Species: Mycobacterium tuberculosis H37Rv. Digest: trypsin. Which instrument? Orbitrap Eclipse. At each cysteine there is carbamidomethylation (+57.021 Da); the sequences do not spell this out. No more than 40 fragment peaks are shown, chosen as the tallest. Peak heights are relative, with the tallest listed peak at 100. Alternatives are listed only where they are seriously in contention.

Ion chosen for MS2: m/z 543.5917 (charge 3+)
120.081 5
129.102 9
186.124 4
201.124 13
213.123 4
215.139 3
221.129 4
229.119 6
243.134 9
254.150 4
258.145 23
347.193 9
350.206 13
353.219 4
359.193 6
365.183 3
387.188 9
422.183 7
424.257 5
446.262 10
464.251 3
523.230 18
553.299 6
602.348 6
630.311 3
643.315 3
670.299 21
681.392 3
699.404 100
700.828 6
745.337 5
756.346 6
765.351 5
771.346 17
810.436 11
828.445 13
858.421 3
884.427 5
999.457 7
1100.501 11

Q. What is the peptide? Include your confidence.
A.
1. VEDGKTDITFTCSR 0.99

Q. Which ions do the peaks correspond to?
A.
422.18 y3
523.23 y4
670.30 y5
771.35 y6
884.43 y7
999.46 y8
1100.50 y9
643.32 y11^2+
700.83 y12^2+
765.35 y13^2+
229.12 b2
630.31 b6
745.34 b7
858.42 b8
756.35 y13-H2O^2+
201.12 a2
120.08 imm F